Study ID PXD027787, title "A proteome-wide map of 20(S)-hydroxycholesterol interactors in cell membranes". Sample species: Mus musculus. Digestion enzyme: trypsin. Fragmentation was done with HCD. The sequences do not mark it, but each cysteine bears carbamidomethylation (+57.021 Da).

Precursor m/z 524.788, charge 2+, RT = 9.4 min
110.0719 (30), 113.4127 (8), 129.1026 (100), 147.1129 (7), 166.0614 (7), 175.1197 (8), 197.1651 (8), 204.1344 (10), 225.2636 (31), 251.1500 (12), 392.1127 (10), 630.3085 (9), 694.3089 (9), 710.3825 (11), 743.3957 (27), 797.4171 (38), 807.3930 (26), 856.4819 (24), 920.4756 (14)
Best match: KLIDEM[Oxidation]VGK
Match confidence: secure
Other contenders: nothing close
Elemental formula: C45H81N11O15S | Calculated monoisotopic mass: 1047.5634 Da | Backbone bonds with an ion: 5 of 8 | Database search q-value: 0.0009 | Protein's organism: Mus musculus | Residues the ladder does not order: D4-V7
Fragment annotation:
| m/z | ion |
|---|---|
| 129.1026 | y1-H2O |
| 147.1129 | y1 |
| 204.1344 | y2 |
| 630.3085 | y6-CH4SO |
| 694.3089 | y6 |
| 743.3957 | y7-CH4SO |
| 807.3930 | y7 |
| 856.4819 | y8-CH4SO |
| 920.4756 | y8 |